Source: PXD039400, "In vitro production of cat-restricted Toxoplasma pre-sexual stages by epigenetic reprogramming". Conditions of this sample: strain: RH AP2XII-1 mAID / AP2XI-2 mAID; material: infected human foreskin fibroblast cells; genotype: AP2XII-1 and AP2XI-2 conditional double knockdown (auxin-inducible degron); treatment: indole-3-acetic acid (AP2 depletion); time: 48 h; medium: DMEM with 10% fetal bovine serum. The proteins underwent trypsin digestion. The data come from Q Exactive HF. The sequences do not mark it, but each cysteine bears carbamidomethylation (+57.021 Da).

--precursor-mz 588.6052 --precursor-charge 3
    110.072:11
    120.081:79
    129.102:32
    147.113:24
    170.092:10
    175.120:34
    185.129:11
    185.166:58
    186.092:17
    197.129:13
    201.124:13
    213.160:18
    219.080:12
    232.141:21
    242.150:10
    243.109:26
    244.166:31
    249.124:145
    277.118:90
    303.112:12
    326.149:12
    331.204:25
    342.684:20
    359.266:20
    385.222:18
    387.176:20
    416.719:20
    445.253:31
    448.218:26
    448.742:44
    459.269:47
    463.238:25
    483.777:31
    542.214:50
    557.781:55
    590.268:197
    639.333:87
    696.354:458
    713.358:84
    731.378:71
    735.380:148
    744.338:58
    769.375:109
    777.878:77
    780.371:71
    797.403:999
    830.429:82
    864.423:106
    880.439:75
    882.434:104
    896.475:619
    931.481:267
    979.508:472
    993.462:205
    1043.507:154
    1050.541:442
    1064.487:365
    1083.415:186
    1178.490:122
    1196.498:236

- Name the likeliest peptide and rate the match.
  FEAGNMAM[Oxidation]VTGGHNVGR
Assignment confidence: 95%

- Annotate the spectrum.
  imm. H at 110.072; imm. F at 120.081; y1+ at 175.120; int. VT at 201.124; int. AM[Oxidation] at 219.080; y2+ at 232.141; int. AGN at 243.109; a2+ at 249.124; b2+ at 277.118; int. GNM at 303.112; y4+ at 445.253; y9++ at 448.742; y11++ at 557.781; y6+ at 639.333; y7+ at 696.354; y8-NH3+ at 780.371; y8+ at 797.403; y9+ at 896.475; y10-CH4SO+ at 979.508; y10+ at 1043.507; y11-CH4SO+ at 1050.541